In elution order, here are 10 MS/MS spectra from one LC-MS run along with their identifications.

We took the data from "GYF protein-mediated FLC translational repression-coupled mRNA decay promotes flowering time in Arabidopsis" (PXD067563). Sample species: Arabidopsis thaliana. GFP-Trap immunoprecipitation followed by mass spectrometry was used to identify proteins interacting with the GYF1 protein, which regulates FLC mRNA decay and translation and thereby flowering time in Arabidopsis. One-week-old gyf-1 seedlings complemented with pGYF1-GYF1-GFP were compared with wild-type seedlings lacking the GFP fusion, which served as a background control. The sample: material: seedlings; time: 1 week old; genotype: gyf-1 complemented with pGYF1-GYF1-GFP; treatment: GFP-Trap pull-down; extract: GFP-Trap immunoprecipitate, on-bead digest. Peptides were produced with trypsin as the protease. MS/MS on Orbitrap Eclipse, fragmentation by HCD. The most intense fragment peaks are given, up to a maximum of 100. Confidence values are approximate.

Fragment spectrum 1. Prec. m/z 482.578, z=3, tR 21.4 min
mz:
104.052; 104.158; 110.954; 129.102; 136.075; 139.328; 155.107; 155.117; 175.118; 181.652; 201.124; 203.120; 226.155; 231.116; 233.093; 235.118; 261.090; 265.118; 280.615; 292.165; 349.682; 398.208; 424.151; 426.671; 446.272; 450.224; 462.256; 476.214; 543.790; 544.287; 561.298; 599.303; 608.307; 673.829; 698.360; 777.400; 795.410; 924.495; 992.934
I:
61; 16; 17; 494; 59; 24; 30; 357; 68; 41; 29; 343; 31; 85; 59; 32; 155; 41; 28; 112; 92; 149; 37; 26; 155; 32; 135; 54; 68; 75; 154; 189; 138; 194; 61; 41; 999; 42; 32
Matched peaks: imm(M) (104.05); imm(Y) (136.08); y1 (175.12); int. SL (201.12); a2 (203.12); int. KP (226.16); b2 (231.12); int. ME-CO (233.09); int. PH (235.12); int. ME (261.09); int. YK (292.17); y6(2+) (349.68); y7(2+) (398.21); int. MEY (424.15); y4 (446.27); y8(2+) (462.26); y9(2+) (543.79); y9(2+) 13C (544.29); y5 (561.30); y10-H2O(2+) (599.30); y10(2+) (608.31); y11(2+) (673.83); y6 (698.36); y7-H2O (777.40); y7 (795.41)
Candidate peptides:
* VMEYKPHDASLR (very high)
Elemental formula: C63H100N18O19S | Monoisotopic mass: 1444.7133 Da | Bonds covered: 9 of 11 | Cleavage: one end was not made by the enzyme

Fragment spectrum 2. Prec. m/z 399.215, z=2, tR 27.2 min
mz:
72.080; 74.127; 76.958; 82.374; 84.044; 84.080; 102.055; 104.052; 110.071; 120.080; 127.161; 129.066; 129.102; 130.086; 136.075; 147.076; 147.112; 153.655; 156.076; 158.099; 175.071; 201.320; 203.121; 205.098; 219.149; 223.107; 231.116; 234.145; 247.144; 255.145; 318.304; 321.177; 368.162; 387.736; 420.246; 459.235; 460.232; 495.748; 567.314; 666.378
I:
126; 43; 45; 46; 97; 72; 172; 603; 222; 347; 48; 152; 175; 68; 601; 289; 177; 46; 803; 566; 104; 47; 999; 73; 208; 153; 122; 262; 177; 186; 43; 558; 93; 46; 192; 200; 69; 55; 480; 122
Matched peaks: imm(V) (72.08); imm(K-NH3) (84.08); imm(M) (104.05); imm(F) (120.08); y1-H2O (129.10); y1-NH3 (130.09); int. SS-CO (147.08); y1 (147.11); int. SS (175.07); a2 (203.12); int. VF-CO (219.15); b2 (231.12); y2 (234.15); int. VF (247.14); y3 (321.18); y4 (420.25); y5 (567.31); y6 (666.38)
Candidate peptides:
* MVFVSSK (very high)
Elemental formula: C36H60N8O10S | Monoisotopic mass: 796.4153 Da | Bonds covered: 6 of 6

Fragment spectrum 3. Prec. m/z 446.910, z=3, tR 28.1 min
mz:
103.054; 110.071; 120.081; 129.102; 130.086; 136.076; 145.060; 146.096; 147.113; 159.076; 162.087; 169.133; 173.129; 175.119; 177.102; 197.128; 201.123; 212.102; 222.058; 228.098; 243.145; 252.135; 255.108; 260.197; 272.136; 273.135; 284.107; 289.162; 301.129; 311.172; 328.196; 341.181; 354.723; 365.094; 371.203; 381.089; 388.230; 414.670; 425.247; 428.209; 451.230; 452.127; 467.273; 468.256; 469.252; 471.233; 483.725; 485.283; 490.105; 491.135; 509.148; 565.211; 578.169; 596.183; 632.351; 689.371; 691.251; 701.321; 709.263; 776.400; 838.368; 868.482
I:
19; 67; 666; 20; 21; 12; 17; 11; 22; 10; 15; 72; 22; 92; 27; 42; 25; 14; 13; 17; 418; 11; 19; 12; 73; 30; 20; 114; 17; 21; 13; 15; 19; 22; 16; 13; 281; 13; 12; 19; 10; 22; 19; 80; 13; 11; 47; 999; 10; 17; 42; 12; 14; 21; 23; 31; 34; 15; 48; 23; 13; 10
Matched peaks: imm(H) (110.07); y1-H2O (129.10); y1-NH3 (130.09); imm(Y) (136.08); y1 (147.11); y2 (260.20); a2 (273.14); b2 (301.13); b4 (471.23); b8(2+) (483.73); b6 (701.32); b7 (838.37); y7 (868.48)
Candidate peptides:
* HYGLTEHQLLK (high)
Elemental formula: C61H95N17O17 | Monoisotopic mass: 1337.7092 Da | Bonds covered: 7 of 10 | Cleavage: one end was not made by the enzyme

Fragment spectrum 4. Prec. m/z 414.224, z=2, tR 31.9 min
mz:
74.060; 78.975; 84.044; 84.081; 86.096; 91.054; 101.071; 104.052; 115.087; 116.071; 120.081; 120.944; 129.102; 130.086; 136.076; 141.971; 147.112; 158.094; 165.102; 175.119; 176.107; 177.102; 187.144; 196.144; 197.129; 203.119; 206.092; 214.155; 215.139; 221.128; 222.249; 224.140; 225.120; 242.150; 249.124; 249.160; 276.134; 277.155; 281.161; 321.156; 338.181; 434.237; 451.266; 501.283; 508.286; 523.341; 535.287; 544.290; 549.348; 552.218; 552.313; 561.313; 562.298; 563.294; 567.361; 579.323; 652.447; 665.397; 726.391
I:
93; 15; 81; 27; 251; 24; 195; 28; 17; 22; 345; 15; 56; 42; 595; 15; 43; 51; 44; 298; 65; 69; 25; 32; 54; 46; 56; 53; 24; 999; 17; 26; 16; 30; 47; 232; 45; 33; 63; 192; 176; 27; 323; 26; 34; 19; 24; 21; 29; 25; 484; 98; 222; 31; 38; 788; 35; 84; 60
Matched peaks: a1 (74.06); imm(L/I) (86.10); imm(F) (120.08); imm(Y) (136.08); y1-NH3 (158.09); y1 (175.12); a2 (221.13); int. AGL (242.15); b2 (249.12); int. LY-CO (249.16); int. FAG (276.13); int. LY (277.16); y2-NH3 (321.16); y2 (338.18); y3-NH3 (434.24); y3 (451.27); y4 (508.29); y5-NH3 (562.30); y5 (579.32); y6 (726.39)
Candidate peptides:
* TFAGLYR (very high)
Elemental formula: C39H58N10O10 | Monoisotopic mass: 826.4337 Da | Bonds covered: 6 of 6 | Cleavage: one end was not made by the enzyme

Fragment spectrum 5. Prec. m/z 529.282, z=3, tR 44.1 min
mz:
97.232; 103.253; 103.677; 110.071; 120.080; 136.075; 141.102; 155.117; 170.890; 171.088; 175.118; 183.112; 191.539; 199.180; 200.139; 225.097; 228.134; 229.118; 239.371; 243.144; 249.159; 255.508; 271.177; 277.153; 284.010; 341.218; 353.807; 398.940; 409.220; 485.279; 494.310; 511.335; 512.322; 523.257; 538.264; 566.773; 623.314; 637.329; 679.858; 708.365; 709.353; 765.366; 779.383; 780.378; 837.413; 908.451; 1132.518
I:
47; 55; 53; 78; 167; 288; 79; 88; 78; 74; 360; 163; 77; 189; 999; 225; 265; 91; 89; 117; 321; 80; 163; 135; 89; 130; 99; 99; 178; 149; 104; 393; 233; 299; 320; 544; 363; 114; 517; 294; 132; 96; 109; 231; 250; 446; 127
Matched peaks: imm(H) (110.07); imm(Y) (136.08); y1 (175.12); a2 (200.14); int. SH (225.10); b2 (228.13); int. VE (229.12); b3 (341.22); y3 (409.22); y9(2+) (523.26); y4 (538.26); y10(2+) (566.77); y11(2+) (623.31); y5 (637.33); y12(2+) (679.86); y6 (708.37); y7 (837.41); y8 (908.45)
Candidate peptides:
* NLLISHAEAVEAYR (very high)
Elemental formula: C70H112N20O22 | Monoisotopic mass: 1584.8260 Da | Bonds covered: 11 of 13 | Cleavage: one end was not made by the enzyme

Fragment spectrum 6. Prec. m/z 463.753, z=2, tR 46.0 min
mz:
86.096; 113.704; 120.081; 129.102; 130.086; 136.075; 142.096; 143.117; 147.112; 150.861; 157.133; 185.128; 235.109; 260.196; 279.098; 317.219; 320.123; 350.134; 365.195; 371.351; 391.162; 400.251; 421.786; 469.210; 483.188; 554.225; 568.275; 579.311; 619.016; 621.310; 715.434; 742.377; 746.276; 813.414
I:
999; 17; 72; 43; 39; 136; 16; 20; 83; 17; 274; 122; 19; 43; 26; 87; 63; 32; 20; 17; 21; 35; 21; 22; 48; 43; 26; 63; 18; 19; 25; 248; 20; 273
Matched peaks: imm(L/I) (86.10); imm(F) (120.08); y1-H2O (129.10); y1-NH3 (130.09); imm(Y) (136.08); y1 (147.11); a2 (157.13); b2 (185.13); int. AY (235.11); y2 (260.20); int. YD (279.10); y3 (317.22); int. DFG (320.12); int. AYD (350.13); int. YDFG (483.19); y5 (579.31); y6 (742.38); y7 (813.41)
Candidate peptides:
* IAYDFGIK (very high)
Elemental formula: C45H67N9O12 | Monoisotopic mass: 925.4909 Da | Bonds covered: 6 of 7 | Cleavage: one end was not made by the enzyme

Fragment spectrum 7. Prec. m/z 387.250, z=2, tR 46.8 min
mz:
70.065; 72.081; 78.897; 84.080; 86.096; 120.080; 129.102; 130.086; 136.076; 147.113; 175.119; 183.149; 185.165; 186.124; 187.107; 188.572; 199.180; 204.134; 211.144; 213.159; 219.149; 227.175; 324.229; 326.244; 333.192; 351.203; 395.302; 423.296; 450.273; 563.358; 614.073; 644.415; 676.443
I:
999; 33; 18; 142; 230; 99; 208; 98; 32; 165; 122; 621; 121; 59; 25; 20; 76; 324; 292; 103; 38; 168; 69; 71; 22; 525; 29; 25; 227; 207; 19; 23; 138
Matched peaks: imm(P) (70.07); imm(V) (72.08); imm(K-NH3) (84.08); imm(L/I) (86.10); imm(F) (120.08); y1-H2O (129.10); y1-NH3 (130.09); y1 (147.11); a2 (183.15); int. IV-CO (185.17); y2-H2O (186.12); y2-NH3 (187.11); int. LI-CO (199.18); y2 (204.13); b2 (211.14); int. IV (213.16); int. LI (227.18); b3 (324.23); int. LIV (326.24); y3-H2O (333.19); y3 (351.20); a4 (395.30); b4 (423.30); y4 (450.27); y5 (563.36); y6 (676.44)
Candidate peptides:
* PLIVFGK (very high)
Elemental formula: C39H64N8O8 | Monoisotopic mass: 772.4847 Da | Bonds covered: 6 of 6

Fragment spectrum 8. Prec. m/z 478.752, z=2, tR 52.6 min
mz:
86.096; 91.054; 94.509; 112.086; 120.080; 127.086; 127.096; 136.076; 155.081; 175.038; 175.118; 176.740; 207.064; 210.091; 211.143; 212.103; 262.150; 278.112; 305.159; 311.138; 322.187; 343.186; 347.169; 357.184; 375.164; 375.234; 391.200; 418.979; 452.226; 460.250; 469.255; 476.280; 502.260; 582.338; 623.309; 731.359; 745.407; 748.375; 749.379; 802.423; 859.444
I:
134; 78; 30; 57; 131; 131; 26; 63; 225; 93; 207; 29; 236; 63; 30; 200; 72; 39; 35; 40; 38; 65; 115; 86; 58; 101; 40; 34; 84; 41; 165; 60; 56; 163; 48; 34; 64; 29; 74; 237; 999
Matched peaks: imm(L/I) (86.10); imm(R-NH3) (112.09); imm(F) (120.08); a2 (127.09); imm(Y) (136.08); b2 (155.08); y1 (175.12); b3 (212.10); int. GGY (278.11); y2-NH3 (305.16); y2 (322.19); a4 (347.17); b4 (375.16); int. GGYI (391.20); y3-NH3 (452.23); y3 (469.26); y4 (582.34); y5 (745.41); y6 (802.42); y7 (859.44)
Candidate peptides:
* PGGYIFFR (very high)
Elemental formula: C48H65N11O10 | Monoisotopic mass: 955.4916 Da | Bonds covered: 7 of 7

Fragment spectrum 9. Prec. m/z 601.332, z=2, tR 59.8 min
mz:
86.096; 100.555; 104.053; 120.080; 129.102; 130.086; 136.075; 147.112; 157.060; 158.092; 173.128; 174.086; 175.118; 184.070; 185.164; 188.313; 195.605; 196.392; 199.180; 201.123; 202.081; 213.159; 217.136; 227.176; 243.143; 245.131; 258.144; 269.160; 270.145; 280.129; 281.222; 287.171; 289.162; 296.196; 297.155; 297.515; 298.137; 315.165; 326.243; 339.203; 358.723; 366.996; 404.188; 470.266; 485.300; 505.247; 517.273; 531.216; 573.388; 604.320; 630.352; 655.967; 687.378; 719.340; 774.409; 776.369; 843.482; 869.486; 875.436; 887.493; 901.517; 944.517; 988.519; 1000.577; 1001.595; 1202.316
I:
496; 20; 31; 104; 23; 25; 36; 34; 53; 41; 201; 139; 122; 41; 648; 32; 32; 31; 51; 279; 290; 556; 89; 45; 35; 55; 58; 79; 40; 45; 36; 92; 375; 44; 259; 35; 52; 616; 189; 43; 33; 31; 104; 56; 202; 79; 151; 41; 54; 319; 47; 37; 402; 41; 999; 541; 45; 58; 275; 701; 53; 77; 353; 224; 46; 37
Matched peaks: imm(L/I) (86.10); y1-NH3 (158.09); int. SL-CO (173.13); a2 (174.09); y1 (175.12); b2-H2O (184.07); int. LL-CO (199.18); int. SL (201.12); b2 (202.08); int. LL (227.18); int. LSG (258.14); a3 (287.17); y3 (289.16); b3-H2O (297.16); b3-NH3 (298.14); b3 (315.17); y4 (404.19); y5 (517.27); y6 (630.35); y7 (687.38); y8 (774.41); y9-H2O (869.49); y9 (887.49); y10 (1000.58)
Candidate peptides:
* NSLLSGIIDGGR (very high)
Elemental formula: C50H88N16O18 | Monoisotopic mass: 1200.6463 Da | Bonds covered: 9 of 11 | Cleavage: one end was not made by the enzyme

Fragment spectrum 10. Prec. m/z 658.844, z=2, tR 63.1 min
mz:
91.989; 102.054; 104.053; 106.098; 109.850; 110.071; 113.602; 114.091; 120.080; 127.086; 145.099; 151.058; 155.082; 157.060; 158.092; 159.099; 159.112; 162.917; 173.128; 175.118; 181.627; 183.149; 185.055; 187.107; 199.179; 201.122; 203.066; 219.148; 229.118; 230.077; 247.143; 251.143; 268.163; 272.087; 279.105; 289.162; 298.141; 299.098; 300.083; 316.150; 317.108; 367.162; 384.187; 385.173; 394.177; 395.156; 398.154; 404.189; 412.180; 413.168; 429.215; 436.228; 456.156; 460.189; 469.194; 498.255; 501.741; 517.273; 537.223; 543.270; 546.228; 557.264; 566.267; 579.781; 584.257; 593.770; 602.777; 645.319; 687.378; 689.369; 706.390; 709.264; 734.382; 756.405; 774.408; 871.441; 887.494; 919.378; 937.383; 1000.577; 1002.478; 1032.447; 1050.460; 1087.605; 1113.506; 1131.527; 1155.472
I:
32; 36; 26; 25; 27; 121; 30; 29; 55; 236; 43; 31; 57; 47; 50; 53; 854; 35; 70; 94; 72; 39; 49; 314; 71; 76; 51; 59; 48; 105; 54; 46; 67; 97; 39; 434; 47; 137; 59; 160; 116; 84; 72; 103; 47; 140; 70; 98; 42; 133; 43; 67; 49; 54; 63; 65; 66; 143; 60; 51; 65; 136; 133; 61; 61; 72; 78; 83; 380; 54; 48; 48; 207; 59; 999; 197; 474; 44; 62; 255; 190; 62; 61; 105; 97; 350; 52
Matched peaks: y1-NH3 (158.09); y1 (175.12); b2 (230.08); y3 (289.16); int. N(deam)SL-H2O (298.14); b3-H2O (299.10); b3-NH3 (300.08); int. N(deam)SL (316.15); b3 (317.11); y4 (404.19); b4-H2O (412.18); b4-NH3 (413.17); y5 (517.27); y7 (687.38); y8-H2O (756.41); y8 (774.41); y9 (887.49); y10 (1000.58); y11 (1087.61)
Candidate peptides:
* NN(deam)SLLSGIIDGGR (high)
* N(deam)NSLLSGIIDGGR (very low)
These differ only in where the modification sits.
Elemental formula: C54H93N17O21 | Monoisotopic mass: 1315.6732 Da | Bonds covered: 9 of 12